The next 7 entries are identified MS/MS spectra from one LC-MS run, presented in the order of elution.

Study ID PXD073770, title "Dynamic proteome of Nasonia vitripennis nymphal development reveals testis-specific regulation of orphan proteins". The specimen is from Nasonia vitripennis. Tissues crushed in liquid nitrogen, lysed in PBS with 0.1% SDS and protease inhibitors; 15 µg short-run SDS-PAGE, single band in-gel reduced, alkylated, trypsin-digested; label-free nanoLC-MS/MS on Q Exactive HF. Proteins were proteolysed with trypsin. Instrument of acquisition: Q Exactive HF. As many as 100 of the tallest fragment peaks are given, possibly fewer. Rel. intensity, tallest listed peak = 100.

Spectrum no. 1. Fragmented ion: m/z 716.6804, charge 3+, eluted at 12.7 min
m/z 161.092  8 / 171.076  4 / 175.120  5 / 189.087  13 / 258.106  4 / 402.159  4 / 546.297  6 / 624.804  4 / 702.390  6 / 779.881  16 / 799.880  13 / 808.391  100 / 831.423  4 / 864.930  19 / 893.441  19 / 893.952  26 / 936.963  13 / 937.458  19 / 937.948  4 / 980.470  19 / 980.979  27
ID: TSSSGIGGGNGAENKEGVGEGKR
Conf.: fairly confident, 90%
Not ruled out: none found
Modifications: none
Theoretical neutral mass: 2147.0203 Da
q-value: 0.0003
Measured neutral mass: 2147.019 Da
Peak identities: {"161.092": "a2", "171.076": "b2-H2O", "175.120": "y1", "189.087": "b2", "258.106": "b3-H2O", "402.159": "b5-H2O", "546.297": "y5", "702.390": "y7", "779.881": "y16++", "799.880": "y17-NH3++", "808.391": "y17++", "831.423": "y8", "864.930": "y18++", "893.441": "y19++", "936.963": "y20++", "937.458": "y20++ iso1", "980.470": "y21++", "980.979": "y21++ iso1"}

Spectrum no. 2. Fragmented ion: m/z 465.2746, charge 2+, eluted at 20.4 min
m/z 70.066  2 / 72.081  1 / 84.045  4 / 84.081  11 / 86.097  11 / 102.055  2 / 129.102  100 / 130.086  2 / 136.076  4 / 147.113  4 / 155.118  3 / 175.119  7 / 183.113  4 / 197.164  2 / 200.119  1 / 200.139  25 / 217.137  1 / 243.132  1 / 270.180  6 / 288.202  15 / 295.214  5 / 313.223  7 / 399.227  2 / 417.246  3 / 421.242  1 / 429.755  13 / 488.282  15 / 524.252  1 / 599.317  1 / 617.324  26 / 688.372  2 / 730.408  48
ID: AKLEAEIR
Conf.: confident, 99%
Not ruled out: none found
Modifications: none
Theoretical neutral mass: 928.5342 Da
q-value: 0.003
Measured neutral mass: 928.535 Da
Peak identities: {"84.045": "Imm-E-H2O", "84.081": "Imm-K-NH3", "86.097": "Imm-L/I", "102.055": "Imm-E", "175.119": "y1", "183.113": "b2-NH3", "200.139": "b2", "243.132": "int. LE", "288.202": "y2", "295.214": "b3-H2O", "313.223": "b3", "417.246": "y3", "421.242": "y7-NH3++", "429.755": "y7++", "488.282": "y4", "599.317": "y5-H2O", "617.324": "y5", "730.408": "y6"}

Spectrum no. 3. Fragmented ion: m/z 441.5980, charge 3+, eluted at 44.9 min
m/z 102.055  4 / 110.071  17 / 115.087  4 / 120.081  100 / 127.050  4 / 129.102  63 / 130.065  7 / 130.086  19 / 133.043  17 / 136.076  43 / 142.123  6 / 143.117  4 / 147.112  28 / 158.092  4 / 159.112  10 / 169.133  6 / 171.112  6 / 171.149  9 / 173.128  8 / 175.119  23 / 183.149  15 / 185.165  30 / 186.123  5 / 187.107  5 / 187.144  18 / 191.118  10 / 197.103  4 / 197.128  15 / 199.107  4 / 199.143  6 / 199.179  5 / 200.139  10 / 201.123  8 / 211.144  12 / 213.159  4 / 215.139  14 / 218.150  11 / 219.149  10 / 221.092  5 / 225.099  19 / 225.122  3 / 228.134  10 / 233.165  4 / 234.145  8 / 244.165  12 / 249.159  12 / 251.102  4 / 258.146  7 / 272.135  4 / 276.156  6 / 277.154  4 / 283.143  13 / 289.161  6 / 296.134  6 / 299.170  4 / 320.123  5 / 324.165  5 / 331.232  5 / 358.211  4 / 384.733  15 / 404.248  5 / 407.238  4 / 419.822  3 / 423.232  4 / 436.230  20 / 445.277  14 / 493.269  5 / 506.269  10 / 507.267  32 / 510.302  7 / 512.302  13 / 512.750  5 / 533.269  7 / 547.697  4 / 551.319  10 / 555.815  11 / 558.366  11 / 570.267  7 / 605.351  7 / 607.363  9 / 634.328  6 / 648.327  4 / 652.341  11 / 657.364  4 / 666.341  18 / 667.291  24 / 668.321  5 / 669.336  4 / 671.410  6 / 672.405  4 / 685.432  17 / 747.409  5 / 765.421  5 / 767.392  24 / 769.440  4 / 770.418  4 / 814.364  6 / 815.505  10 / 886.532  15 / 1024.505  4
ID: LVSHAGSLINLAK
Conf.: confident, 99%
Not ruled out: none found
Modifications: none
Theoretical neutral mass: 1321.7718 Da
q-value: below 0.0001
Measured neutral mass: 1321.772 Da
Peak identities: {"110.071": "Imm-H", "129.102": "y1-H2O", "130.086": "y1-NH3", "147.112": "y1", "185.165": "a2", "200.139": "y2-H2O", "201.123": "y2-NH3", "213.159": "b2", "218.150": "y2", "258.146": "int. GSL", "296.134": "int. SHA", "299.170": "int. NLA", "324.165": "int. VSH", "331.232": "y3", "445.277": "y4", "512.302": "y10++", "555.815": "y11++", "558.366": "y5", "605.351": "y12++", "634.328": "b7-H2O", "652.341": "b7", "747.409": "b8-H2O", "765.421": "b8", "815.505": "y8", "886.532": "y9"}
Probable second peptide in the scan: NGKPLFC(+57.02)AFNR/3 at m/z 441.89, with y1 175.119, y2 289.161, y3 436.230, y4 507.267, b5 510.302, y6 814.364, y8 1024.505

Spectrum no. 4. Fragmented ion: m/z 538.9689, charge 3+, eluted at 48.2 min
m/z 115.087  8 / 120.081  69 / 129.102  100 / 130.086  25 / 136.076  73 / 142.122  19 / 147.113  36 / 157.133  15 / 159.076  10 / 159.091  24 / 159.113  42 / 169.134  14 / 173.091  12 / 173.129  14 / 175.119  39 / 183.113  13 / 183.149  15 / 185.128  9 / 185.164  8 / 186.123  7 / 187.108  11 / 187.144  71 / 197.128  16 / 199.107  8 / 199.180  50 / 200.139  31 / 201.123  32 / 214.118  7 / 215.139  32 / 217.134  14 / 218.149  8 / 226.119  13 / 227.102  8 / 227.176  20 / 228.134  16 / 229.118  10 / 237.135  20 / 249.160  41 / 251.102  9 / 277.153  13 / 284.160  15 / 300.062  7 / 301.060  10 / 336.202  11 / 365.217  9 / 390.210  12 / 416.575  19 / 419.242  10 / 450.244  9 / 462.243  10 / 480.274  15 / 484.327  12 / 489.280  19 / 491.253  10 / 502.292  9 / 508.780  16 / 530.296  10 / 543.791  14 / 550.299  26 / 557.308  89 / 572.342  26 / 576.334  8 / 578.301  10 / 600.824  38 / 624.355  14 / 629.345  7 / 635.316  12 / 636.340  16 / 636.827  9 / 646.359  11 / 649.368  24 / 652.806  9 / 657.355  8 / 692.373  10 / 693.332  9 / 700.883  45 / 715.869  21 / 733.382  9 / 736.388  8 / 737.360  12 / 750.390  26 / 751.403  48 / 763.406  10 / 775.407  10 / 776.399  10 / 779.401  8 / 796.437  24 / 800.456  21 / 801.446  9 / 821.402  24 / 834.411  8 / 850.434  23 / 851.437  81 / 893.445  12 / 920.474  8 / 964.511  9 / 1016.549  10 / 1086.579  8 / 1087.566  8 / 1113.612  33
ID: ITSLSPGPVKTDMIR
Conf.: confident, 99%
Not ruled out: none found
Modifications: none
Theoretical neutral mass: 1613.8811 Da
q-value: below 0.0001
Measured neutral mass: 1613.885 Da
Peak identities: {"175.119": "y1", "187.144": "a2", "197.128": "b2-H2O", "215.139": "b2", "284.160": "b3-H2O", "419.242": "y3", "480.274": "y8++", "502.292": "b5", "508.780": "y9++", "557.308": "y10++", "600.824": "y11++", "635.316": "y5", "657.355": "y12++", "692.373": "y13-NH3++", "700.883": "y13++", "751.403": "y14++", "763.406": "y6", "1016.549": "y9", "1113.612": "y10"}
Probable second peptide in the scan: ILTNFVQSR/2 at m/z 539.31, with b2 227.176, y3 390.210, y4 489.280, y6 750.390, y7 851.437

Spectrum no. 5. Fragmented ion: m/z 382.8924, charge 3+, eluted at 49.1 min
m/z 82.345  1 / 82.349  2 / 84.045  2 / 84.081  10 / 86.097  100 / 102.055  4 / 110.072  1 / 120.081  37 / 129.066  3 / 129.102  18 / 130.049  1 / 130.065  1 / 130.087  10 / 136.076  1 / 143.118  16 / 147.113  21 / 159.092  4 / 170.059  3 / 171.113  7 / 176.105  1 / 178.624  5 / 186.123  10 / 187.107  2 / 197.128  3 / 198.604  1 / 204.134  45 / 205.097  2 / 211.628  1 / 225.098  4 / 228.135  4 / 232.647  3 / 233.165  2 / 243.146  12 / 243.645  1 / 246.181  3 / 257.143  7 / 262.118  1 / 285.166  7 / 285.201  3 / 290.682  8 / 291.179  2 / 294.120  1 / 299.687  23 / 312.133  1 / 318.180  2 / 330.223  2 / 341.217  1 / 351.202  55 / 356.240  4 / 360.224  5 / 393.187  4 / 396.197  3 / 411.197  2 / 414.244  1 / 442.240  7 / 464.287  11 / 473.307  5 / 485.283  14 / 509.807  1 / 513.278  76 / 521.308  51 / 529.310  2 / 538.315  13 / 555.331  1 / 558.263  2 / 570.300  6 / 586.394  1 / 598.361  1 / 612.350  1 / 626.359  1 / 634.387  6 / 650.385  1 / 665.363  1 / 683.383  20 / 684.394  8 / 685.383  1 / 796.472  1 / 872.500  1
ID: AGRVEIGLFGK
Conf.: confident, 99%
Not ruled out: none found
Modifications: none
Theoretical neutral mass: 1145.6557 Da
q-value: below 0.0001
Measured neutral mass: 1145.655 Da
Peak identities: {"84.045": "Imm-E-H2O", "84.081": "Imm-K-NH3", "86.097": "Imm-L/I", "102.055": "Imm-E", "120.081": "Imm-F", "129.066": "b2", "129.102": "y1-H2O", "130.087": "y1-NH3", "143.118": "int. IG-CO", "147.113": "y1", "171.113": "int. IG", "176.105": "y3++", "186.123": "y2-H2O", "187.107": "y2-NH3", "204.134": "y2", "205.097": "int. FG", "232.647": "y4++", "257.143": "b5++", "285.166": "b3", "318.180": "int. GLF", "351.202": "y3", "442.240": "int. GRVE", "464.287": "y4", "485.283": "a5", "509.807": "y9++", "513.278": "b5", "521.308": "y5", "529.310": "y10-H2O++", "538.315": "y10++", "626.359": "b6", "634.387": "y6", "683.383": "b7", "796.472": "b8"}

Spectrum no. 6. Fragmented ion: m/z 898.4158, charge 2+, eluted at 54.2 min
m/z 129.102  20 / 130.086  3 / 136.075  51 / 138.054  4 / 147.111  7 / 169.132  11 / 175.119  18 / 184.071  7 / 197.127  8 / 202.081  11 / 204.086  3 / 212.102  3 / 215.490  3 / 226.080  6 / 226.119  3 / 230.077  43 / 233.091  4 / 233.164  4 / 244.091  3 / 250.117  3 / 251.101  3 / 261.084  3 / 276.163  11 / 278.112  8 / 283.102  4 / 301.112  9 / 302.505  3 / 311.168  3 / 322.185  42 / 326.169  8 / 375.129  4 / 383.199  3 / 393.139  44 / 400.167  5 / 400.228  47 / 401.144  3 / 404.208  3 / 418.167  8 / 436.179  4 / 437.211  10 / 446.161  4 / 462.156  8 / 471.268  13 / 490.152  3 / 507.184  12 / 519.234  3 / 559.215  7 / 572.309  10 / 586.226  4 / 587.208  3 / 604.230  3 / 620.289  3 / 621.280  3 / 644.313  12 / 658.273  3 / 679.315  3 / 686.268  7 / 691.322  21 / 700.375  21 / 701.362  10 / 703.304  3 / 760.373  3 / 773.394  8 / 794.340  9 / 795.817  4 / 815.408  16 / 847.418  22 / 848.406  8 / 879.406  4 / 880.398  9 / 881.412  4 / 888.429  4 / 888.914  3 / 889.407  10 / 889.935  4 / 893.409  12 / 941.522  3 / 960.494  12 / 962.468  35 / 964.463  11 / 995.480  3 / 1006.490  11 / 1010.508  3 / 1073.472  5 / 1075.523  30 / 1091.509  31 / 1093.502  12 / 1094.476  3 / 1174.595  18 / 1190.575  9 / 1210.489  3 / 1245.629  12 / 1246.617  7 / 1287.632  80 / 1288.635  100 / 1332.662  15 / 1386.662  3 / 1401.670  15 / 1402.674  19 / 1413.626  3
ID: ENGYSAVDLGVATDQEK
Conf.: fairly confident, 90%
Not ruled out: none found
Modifications: none
Theoretical neutral mass: 1794.8272 Da
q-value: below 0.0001
Measured neutral mass: 1794.817 Da
Peak identities: {"129.102": "y1-H2O", "130.086": "y1-NH3", "136.075": "Imm-Y", "147.111": "y1", "226.080": "b2-H2O", "244.091": "b2", "283.102": "b3-H2O", "301.112": "b3", "404.208": "y3", "446.161": "b4-H2O", "519.234": "y4", "604.230": "b6-H2O", "620.289": "y5", "691.322": "y6", "703.304": "b7-H2O", "847.418": "y8", "889.407": "precursor-H2O++", "960.494": "y9", "1075.523": "y10", "1174.595": "y11", "1245.629": "y12", "1332.662": "y13"}
Probable second peptide in the scan: FDINC(+57.02)DKTGTC(+57.02)YDVIVDC(+57.02)KDTR/3 at m/z 899.06, with y1 175.119, y2 276.163, y5 679.315, y6 794.340, y7 893.409, y8 1006.490

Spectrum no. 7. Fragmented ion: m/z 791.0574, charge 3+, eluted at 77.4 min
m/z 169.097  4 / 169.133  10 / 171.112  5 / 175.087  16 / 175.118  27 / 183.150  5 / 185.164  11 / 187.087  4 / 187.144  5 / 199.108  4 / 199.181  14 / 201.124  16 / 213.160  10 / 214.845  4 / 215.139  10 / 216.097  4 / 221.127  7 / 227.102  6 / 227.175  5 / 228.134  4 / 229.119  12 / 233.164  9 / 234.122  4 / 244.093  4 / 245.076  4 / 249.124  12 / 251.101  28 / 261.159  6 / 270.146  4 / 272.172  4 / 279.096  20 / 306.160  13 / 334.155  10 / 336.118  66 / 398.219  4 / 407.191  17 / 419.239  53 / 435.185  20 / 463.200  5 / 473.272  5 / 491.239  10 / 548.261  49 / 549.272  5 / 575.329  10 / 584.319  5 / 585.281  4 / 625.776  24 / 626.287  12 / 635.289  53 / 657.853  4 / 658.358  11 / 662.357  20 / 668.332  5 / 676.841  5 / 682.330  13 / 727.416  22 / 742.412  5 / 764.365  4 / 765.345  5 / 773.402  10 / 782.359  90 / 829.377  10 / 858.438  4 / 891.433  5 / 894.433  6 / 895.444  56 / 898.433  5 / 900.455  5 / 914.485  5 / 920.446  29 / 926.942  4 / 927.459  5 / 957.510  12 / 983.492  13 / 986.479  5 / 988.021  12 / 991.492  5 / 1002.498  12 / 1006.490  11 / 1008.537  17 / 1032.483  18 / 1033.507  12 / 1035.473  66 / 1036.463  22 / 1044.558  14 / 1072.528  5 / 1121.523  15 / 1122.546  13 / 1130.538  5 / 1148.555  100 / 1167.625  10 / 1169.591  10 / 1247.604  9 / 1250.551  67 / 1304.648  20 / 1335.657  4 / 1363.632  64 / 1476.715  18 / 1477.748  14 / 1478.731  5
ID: IVVHPTEDDDELILFSGGMQR
Conf.: confident, 98%
Not ruled out: none found
Modifications: none
Theoretical neutral mass: 2370.1526 Da
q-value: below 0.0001
Measured neutral mass: 2370.150 Da
Peak identities: {"175.118": "y1", "185.164": "a2", "213.160": "b2", "491.239": "y4", "548.261": "y5", "625.776": "b11++", "635.289": "y6", "682.330": "b12++", "764.365": "y7-H2O", "765.345": "y7-NH3", "782.359": "y7", "895.444": "y8", "991.492": "y9-NH3", "1006.490": "b9", "1008.537": "y9", "1121.523": "b10", "1250.551": "b11", "1363.632": "b12", "1476.715": "b13"}